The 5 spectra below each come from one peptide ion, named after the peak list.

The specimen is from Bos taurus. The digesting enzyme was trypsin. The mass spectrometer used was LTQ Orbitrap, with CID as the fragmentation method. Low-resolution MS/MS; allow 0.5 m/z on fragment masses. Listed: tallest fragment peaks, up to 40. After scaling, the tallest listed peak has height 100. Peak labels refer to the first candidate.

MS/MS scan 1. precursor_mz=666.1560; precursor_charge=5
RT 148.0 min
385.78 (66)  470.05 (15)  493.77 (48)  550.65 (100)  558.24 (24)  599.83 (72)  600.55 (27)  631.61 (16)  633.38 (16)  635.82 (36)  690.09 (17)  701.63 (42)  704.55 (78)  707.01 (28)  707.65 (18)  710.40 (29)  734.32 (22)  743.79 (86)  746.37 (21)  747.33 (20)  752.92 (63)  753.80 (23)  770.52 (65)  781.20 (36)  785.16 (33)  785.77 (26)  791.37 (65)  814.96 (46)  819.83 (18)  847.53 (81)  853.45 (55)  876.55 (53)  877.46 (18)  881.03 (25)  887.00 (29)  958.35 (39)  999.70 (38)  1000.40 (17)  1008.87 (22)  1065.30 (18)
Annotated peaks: 558.24 y5, 493.77 y9(2+), 599.83 y11(2+) +VL, 707.01 y13(2+) +TL, 752.92 y21(3+), 791.37 y22(3+) +D, 887.00 y24(3+) +TW, 819.83 b15(2+), 876.55 b16(2+) +L, 958.35 b17(2+) +Y, 1065.30 b19(2+) +TL, 710.40 b19(3+), 743.79 b20(3+) +V, 781.20 b21(3+) +L, 814.96 b22(3+) +T, 385.78 b7(2+) or y7(2+), 770.52 y7 or b7, 853.45 y23(3+) or b23(3+), 1008.87 b18(2+) or b28(3+)
Plausible peptides: {"NRPTSITWDGLDPGKLYTLVLTDPDAPSRK": "90%"}
Calculated monoisotopic mass: 3325.7307 Da; Taxon: Bos taurus; Precursor neutral mass: 3325.744 Da

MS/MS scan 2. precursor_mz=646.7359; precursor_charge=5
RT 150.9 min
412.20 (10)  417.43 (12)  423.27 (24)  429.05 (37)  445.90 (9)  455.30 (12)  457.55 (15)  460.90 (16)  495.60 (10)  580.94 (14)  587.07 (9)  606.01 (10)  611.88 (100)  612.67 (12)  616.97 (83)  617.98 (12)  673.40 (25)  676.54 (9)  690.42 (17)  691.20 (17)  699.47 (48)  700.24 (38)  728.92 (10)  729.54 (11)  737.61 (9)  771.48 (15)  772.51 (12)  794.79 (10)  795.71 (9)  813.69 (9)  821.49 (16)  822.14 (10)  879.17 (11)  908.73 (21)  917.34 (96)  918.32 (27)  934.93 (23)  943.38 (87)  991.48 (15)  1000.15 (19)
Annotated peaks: 412.20 y4, 771.48 y7 +DLM, 616.97 y11(2+), 673.40 y12(2+) +I, 737.61 y13(2+) +Q, 794.79 y14(2+) +D, 917.34 y16(2+) +PF, 611.88 y16(3+), 699.47 b12(2+), 821.49 b14(2+) +PF, 879.17 b15(2+) +D, 943.38 b16(2+) +Q
Plausible peptides: {"KIKVDEFVTHSLPFDQINEAFDLMHAGK": "90%"}
Calculated monoisotopic mass: 3228.6278 Da; Taxon: Bos taurus; Precursor neutral mass: 3228.643 Da

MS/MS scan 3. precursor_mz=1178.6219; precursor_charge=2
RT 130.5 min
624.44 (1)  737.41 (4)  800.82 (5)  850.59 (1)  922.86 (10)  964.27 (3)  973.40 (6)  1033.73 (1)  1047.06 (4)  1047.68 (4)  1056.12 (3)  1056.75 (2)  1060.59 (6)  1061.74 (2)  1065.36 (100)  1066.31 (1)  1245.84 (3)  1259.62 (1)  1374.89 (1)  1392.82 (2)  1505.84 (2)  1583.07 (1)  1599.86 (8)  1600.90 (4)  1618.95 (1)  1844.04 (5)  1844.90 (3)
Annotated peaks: 624.44 y5, 737.41 y6 +L, 850.59 y7 +I, 1060.59 y9 +PL, 1245.84 y11 +GQ, 1599.86 y14 +PQE, 800.82 y14(2+), 1844.04 y16 +PF, 922.86 y16(2+), 973.40 y17(2+) +T, 1065.36 y19(2+) +PS, 1392.82 b13, 1505.84 b14 +L, 1618.95 b15 +I, 964.27 y17-H2O(2+), 1056.12 y19-H2O(2+), 1061.74 y9 iso1, 1844.90 y16 iso1
Plausible peptides: {"IIPSTPFPQEGQPLILTC(cam)ESK via the M+1 peak": "90%"}
Calculated monoisotopic mass: 2354.2192 Da; Precursor neutral mass: 2355.229 Da (M+1 peak)

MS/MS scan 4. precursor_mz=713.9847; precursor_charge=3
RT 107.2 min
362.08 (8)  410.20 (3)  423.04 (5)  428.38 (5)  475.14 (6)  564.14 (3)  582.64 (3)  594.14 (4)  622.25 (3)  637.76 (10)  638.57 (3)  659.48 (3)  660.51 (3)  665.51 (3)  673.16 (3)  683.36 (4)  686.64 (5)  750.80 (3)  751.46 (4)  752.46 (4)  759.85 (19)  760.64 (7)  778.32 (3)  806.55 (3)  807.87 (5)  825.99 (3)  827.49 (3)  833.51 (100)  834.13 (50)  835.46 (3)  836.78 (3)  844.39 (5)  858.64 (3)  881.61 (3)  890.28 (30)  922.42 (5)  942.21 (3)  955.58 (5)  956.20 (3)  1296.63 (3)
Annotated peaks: 844.39 y7, 637.76 y11(2+), 759.85 y13(2+) +ED, 833.51 y14(2+) +F, 890.28 y15(2+) +I, 955.58 y16(2+) +M, 362.08 b3 +DDM, 475.14 b4 +I, 622.25 b5 +F, 750.80 y13-H2O(2+)
Plausible peptides: {"DDMIFEDC(cam)GNVPSELKDR": "90%"}
Calculated monoisotopic mass: 2138.9249 Da; Taxon: Bos taurus; Precursor neutral mass: 2138.932 Da

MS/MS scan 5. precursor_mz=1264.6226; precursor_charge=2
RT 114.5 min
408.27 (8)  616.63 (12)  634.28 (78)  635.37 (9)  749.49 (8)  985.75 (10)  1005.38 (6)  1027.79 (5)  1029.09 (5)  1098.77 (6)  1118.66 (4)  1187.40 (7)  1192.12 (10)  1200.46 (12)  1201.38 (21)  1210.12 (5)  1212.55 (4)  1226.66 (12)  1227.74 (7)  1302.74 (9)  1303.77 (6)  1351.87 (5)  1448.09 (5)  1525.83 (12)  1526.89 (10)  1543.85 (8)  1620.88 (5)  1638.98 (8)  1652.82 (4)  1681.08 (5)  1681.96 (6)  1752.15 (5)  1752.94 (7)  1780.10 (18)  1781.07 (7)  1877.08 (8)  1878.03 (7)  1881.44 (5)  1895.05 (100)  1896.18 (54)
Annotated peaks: 408.27 y3 +NFK, 634.28 y5 +PE, 749.49 y6 +D, 985.75 y8 +HV, 1098.77 y9 +L, 1226.66 y10 +K, 1638.98 y13 +HC(cam)D, 1027.79 b10, 1302.74 b12 +C(cam)D, 1543.85 b14 +KL, 1681.08 b15 +H, 1780.10 b16 +V, 1895.05 b17 +D, 1620.88 y13-H2O, 1525.83 b14-H2O, 1877.08 b17-H2O, 1652.82 a15, 635.37 y5 iso1, 1227.74 y10 iso1, 1303.77 b12 iso1, 1781.07 b16 iso1, 1896.18 b17 iso1
Plausible peptides: {"GTFAALSELHC(cam)DKLHVDPENFK": "99%"}
Calculated monoisotopic mass: 2527.2166 Da; Taxon: Bos taurus; Precursor neutral mass: 2527.231 Da